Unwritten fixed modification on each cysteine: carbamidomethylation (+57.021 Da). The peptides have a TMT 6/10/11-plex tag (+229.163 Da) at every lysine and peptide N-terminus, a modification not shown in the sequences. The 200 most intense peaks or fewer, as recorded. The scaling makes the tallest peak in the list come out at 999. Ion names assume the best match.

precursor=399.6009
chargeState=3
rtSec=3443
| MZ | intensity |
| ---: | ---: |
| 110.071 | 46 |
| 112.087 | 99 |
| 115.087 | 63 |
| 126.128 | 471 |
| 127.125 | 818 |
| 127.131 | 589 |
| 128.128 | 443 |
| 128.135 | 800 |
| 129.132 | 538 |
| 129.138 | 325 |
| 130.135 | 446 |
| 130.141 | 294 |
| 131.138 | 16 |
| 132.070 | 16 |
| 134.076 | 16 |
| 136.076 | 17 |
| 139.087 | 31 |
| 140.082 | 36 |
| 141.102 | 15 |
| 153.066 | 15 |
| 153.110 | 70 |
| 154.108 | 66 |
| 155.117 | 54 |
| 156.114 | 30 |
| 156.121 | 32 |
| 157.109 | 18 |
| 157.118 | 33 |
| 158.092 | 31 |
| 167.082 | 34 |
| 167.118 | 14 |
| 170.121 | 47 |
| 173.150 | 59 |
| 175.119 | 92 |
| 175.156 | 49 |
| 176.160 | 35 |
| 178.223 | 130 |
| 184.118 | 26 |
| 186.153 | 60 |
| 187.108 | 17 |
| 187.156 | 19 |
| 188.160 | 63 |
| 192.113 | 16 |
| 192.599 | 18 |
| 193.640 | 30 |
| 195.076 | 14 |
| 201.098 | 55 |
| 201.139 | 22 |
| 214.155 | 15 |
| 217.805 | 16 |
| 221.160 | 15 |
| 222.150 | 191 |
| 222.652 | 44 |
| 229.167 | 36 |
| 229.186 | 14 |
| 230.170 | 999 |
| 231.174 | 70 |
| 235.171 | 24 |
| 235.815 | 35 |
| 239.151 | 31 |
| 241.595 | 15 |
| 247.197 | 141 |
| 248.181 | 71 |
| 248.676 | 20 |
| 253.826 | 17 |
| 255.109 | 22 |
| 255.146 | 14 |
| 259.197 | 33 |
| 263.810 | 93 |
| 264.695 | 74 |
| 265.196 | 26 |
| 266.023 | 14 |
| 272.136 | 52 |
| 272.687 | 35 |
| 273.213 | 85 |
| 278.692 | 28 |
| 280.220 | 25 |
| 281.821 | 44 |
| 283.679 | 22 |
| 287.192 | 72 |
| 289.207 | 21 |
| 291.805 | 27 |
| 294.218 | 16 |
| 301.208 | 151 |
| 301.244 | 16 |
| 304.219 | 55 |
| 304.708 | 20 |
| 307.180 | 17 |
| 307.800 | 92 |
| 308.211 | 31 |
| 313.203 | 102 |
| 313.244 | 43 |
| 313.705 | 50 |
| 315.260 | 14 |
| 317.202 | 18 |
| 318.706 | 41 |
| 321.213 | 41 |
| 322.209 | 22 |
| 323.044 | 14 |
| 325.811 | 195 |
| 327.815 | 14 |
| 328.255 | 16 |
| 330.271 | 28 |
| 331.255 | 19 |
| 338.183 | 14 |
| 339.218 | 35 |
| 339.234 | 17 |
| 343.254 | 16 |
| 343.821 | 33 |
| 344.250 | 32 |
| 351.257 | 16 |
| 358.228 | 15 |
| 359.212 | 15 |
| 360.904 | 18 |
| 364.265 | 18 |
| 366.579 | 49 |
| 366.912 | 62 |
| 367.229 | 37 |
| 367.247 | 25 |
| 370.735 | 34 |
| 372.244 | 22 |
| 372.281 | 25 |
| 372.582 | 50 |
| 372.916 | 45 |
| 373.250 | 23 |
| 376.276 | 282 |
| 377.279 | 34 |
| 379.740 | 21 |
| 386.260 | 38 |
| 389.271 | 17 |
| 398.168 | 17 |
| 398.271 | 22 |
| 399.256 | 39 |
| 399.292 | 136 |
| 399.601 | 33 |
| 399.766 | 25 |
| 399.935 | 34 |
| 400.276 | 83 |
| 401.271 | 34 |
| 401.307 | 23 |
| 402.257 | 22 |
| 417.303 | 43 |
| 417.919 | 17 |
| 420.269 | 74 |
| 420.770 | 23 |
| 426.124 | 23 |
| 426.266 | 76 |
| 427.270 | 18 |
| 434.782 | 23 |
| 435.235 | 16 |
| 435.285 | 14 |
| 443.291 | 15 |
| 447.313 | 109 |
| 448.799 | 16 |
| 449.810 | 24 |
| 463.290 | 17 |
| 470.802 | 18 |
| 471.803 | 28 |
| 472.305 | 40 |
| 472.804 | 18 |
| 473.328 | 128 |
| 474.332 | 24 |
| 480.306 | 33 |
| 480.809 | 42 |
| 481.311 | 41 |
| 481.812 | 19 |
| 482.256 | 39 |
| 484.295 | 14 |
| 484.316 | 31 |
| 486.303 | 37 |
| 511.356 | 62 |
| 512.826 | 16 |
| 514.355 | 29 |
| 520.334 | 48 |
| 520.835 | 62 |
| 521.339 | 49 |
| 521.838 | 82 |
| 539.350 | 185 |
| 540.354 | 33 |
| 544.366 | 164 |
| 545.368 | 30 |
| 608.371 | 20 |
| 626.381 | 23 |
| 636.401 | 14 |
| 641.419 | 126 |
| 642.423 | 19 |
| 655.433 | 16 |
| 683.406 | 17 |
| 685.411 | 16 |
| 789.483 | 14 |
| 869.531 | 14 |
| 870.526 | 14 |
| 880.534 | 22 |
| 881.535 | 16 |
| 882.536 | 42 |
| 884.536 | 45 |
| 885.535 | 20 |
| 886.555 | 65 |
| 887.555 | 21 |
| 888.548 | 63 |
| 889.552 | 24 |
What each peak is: imm(R-NH3) at 112.087 | tag reporter at 126.128 | tag reporter at 127.125 | tag reporter at 127.131 | tag reporter at 128.128 | tag reporter at 128.135 | tag reporter at 129.132 | tag reporter at 129.138 | tag reporter at 130.135 | tag reporter at 130.141 | tag reporter at 131.138 | cleaved tag at 230.170 | cleaved tag M+1 at 231.174 | y3^2 at 272.687 | a1 at 273.213 | b3^2 at 278.692 | b1 at 301.208 | b4-NH3^2 at 318.706 | y4^2 at 321.213 | b5-NH3^2 at 367.229 | a2 at 372.281 | y1 at 376.276 | y1 M+1 at 377.279 | parent^3 at 399.601 | parent^3 M+1 at 399.935 | b6-H2O^2 at 402.257 | y2 at 447.313 | y6^2 at 448.799 | b3-NH3 at 539.350 | b3-NH3 M+1 at 540.354 | y3 at 544.366 | y3 M+1 at 545.368 | b4-NH3 at 636.401 | y4 at 641.419 | y4 M+1 at 642.423
Possible sequences:
1) AVRPPAK: firm
Formula: C49[13C]8H99N13[15N]2O12
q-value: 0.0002
Source protein: Nucleolar and coiled-body phosphoprotein 1 (Nolc1, E9Q5C9)
Residues: 161-167
Neutral mass: 1195.781 Da
Residues the ladder does not order: V2-R3

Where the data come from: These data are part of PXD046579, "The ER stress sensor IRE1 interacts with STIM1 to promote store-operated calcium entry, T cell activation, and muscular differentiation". The sample was prepared from Mus musculus. The sample: strain: mouse embryonic fibroblasts; material: cells; medium: 25 mM glucose medium; extract: Fe-NTA phosphopeptide enrichment; mixed genotypes: IRE1 knockout and IRE1 knockout with IRE1-HA re-expression. Digestion of the proteins employed trypsin. The mass spectrometer used was Orbitrap Fusion Lumos, with HCD as the fragmentation method.